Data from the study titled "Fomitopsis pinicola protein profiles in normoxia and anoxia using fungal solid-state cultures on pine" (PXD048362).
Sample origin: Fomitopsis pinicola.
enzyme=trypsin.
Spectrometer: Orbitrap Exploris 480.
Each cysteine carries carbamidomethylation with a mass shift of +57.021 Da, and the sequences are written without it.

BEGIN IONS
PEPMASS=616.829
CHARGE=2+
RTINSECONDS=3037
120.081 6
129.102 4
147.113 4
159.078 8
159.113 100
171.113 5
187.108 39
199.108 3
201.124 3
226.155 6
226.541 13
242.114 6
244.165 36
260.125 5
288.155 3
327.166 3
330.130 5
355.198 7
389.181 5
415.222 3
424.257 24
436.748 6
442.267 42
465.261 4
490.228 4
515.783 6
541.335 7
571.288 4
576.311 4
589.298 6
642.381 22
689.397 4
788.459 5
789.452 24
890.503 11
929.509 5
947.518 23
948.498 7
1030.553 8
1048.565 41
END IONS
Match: IGNPTVEVFEK [good, 90%]
Mods: none
Chemical formula: C56H89N13O18
Monoisotopic mass: 1231.6449 Da
Explained intensity: 5%
Cleavages seen: 3 of 10
Residues the ladder does not order: I1-G2, P4-E10
Peak annotations:
120.08 → immonium F
129.10 → y(1)-18
147.11 → y(1)
171.11 → b(2)
948.50 → y(8)